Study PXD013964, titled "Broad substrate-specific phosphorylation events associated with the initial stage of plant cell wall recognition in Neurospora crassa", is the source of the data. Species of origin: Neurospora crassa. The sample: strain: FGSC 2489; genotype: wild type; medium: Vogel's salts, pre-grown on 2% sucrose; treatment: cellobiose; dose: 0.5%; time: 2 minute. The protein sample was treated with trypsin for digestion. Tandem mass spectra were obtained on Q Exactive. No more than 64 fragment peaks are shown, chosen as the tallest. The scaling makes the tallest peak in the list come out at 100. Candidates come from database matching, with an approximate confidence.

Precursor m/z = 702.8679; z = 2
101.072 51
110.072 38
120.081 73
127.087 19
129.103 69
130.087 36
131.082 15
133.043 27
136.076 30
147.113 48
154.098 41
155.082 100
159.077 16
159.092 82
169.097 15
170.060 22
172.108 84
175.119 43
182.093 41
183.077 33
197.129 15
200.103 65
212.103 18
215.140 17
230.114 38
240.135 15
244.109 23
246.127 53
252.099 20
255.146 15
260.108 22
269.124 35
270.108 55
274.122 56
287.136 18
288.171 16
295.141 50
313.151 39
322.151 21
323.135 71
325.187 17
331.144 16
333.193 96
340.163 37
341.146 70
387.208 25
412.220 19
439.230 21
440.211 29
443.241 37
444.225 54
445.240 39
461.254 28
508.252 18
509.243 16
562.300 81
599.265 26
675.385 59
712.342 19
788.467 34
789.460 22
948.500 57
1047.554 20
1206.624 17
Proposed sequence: QASAVC(+57.02)ILTQWK
Assignment confidence: 0.99
Chemical formula: C62H101N17O18S; Calculated mass: 1403.7231 Da; Share of listed intensity explained: 66%; Bond coverage: 9 of 11; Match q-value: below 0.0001; Protein: UDP-glucose 6-dehydrogenase (NCU08228, Q7S3L5); Protein's organism: Neurospora crassa; Measured neutral mass: 1403.721 Da
Fragment assignments: 333.193 y_2+, 172.108 a_2+, 159.092 immonium W, 562.300 y_4+, 341.146 b_4-NH3+, 129.103 y_1-H2O+, 200.103 b_2+, 675.385 y_5+, 948.500 y_7+, 274.122 internal-C(+57.02)I, 270.108 b_3-NH3+, 444.225 y_3-NH3+, 246.127 internal-C(+57.02)I-CO, 101.072 a_1+, 147.113 y_1+, 182.093 b_2-H2O+, 230.114 internal-TQ, 340.163 b_4-H2O+, 443.241 y_3-H2O+, 130.087 y_1-NH3+, 269.124 b_3-H2O+, 788.467 y_6+, 183.077 b_2-NH3+, 440.211 b_5-NH3+, 461.254 y_3+, 133.043 immonium C(cam), 599.265 b_6-H2O+, 387.208 internal-C(+57.02)IL, 260.108 internal-VC(+57.02), 439.230 b_5-H2O+, 712.342 b_7-H2O+, 287.136 b_3+, 212.103 internal-TQ-H2O, 215.140 internal-LT, 159.077 internal-AS, 331.144 internal-AVC(+57.02), 197.129 internal-LT-H2O, 131.082 internal-AS-CO